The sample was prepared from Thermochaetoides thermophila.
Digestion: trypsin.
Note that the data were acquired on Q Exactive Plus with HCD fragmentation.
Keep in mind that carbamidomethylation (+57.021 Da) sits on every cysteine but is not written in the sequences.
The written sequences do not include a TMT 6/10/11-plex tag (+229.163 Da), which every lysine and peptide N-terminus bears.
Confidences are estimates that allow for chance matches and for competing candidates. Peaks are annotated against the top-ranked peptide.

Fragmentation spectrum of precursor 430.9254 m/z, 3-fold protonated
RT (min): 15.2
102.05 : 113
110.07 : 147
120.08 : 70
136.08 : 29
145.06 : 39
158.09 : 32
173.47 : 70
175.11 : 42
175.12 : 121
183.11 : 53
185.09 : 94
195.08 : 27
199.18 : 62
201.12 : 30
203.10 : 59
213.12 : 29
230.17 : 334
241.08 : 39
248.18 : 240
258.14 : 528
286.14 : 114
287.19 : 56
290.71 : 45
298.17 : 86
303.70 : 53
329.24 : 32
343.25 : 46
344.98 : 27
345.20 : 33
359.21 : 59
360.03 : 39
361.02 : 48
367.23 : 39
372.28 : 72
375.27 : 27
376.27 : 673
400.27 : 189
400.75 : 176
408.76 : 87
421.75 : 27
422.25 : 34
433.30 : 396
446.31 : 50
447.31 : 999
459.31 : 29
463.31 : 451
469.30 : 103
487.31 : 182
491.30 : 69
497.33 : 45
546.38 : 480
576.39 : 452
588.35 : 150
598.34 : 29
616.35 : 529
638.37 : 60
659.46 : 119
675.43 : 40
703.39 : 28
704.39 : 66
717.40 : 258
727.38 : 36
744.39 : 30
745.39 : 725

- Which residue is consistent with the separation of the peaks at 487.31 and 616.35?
  The two peaks differ by 129.04; this matches glutamate (E), residue mass 129.04.

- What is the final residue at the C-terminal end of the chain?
  It is lysine (K).

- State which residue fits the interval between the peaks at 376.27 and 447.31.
  With a residue mass of 71.04, alanine (A) matches the gap of 71.04.

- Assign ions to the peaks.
  - 376.27: y1 +K
- 447.31: y2 +A
- 546.38: y3 +V
- 675.43: y4 +E
- 287.19: b1 +G
- 400.27: b2 +I
- 487.31: b3 +S
- 616.35: b4 +E
- 745.39: b5 +E
- 469.30: b3-18
- 598.34: b4-18
- 727.38: b5-18
- 372.28: a2
- 459.31: a3
- 588.35: a4
- 717.40: a5
- 183.11: internal IS-18
- 201.12: internal IS
- 102.05: E immonium
- 230.17: cleaved tag

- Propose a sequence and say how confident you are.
  * GISEEVAK	very strong, 99%